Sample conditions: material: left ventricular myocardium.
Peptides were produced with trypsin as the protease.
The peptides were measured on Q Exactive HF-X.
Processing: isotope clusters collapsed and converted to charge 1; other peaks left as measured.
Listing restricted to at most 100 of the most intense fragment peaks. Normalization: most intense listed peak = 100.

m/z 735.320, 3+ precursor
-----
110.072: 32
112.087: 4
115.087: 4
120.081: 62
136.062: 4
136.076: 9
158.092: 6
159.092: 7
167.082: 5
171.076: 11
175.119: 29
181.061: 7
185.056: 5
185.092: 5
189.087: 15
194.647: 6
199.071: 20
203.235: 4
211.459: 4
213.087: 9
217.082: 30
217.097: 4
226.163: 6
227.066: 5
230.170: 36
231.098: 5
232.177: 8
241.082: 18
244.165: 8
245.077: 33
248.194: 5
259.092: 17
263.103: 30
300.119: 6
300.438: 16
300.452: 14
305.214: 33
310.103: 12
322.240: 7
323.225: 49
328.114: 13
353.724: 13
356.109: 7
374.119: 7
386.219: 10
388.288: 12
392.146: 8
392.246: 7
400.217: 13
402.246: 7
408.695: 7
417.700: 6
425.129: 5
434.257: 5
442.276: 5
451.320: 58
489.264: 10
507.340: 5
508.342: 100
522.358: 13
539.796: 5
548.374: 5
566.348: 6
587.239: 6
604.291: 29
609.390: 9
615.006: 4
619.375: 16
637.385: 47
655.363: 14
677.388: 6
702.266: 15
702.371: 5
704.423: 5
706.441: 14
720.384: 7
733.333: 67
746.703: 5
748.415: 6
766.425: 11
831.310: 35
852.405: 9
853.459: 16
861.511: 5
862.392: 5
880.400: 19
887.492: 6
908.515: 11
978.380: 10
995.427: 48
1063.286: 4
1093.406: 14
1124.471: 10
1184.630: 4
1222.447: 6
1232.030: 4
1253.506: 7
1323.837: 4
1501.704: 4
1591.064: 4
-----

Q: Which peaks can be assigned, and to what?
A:
120.08 → immonium F
189.09 → internal-ES-CO
199.07 → internal-ES-H2O
217.08 → internal-ES
226.16 → y1 2+
227.07 → internal-DE-H2O
231.10 → internal-EE-CO
241.08 → internal-EE-H2O
245.08 → internal-DE
259.09 → internal-EE
263.10 → internal-FD
305.21 → tag ion
356.11 → internal-DEE-H2O
374.12 → internal-DEE
392.15 → internal-DEF
451.32 → y1
489.26 → b2-H3PO4
508.34 → y2
587.24 → b2
604.29 → b3-H3PO4
619.38 → y3-H2O
637.39 → y3
702.27 → b3
733.33 → b4-H3PO4
748.42 → y4-H2O
766.43 → y4
831.31 → b4
853.46 → y5
880.40 → b5-H3PO4
978.38 → b5
995.43 → b6-H3PO4
1093.41 → b6
1124.47 → b7-H3PO4
1222.45 → b7
1253.51 → b8-H3PO4

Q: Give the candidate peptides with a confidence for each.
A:
1) (+304.21)-S(+79.97)DDEFDEESEEGK(+304.21) [firm]